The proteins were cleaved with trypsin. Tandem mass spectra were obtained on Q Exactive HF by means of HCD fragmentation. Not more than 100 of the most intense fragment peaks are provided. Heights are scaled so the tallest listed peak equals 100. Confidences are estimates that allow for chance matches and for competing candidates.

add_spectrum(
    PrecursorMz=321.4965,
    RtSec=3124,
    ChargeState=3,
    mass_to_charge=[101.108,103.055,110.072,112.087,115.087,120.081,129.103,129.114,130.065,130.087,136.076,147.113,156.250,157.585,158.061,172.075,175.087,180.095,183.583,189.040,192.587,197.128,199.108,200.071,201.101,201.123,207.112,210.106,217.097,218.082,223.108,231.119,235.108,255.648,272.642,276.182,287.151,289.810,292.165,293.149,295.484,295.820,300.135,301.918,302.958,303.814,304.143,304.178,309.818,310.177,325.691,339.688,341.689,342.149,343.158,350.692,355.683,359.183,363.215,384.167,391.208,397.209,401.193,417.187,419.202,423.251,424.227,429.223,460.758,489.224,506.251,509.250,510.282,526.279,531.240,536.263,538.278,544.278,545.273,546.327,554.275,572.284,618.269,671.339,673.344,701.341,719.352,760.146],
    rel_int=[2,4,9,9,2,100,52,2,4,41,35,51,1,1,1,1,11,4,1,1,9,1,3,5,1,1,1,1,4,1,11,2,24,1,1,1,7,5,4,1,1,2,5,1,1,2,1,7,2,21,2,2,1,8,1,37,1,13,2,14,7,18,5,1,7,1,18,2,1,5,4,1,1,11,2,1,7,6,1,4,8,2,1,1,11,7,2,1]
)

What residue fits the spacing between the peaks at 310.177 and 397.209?
That is a gap of 87.032, so it matches serine (S) (residue mass 87.032).

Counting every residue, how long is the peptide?
7 amino acid residues.

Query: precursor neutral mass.
961.468 Da; that is (m/z − 1.00728) times 3.

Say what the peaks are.
147.11 (y1 +K); 310.18 (y2 +Y); 397.21 (y3 +S); 199.11 (y3++); 544.28 (y4 +F); 272.64 (y4++); 350.69 (y5++ +R); 424.23 (y6++ +F); 419.20 (b3 +DFR); 210.11 (b3++); 129.10 (y1-H2O); 130.09 (y1-NH3); 292.17 (y2-H2O); 293.15 (y2-NH3); 341.69 (y5-H2O++); 401.19 (b3-H2O); 201.10 (b3-H2O++); 235.11 (a2); 391.21 (a3); 276.18 (internal-FR-CO); 304.18 (internal-FR); 538.28 (internal-FRFS); 554.28 (internal-RFSY); 101.11 (Imm-K); 112.09 (Imm-R-NH3); 120.08 (Imm-F); 129.11 (Imm-R); 136.08 (Imm-Y)

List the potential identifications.
DFRFSYK
Confidence: 99%
Also possible: none found

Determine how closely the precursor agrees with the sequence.
By calculation the m/z is 321.4959, which means an error of +2.0 ppm.

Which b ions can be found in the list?
b3.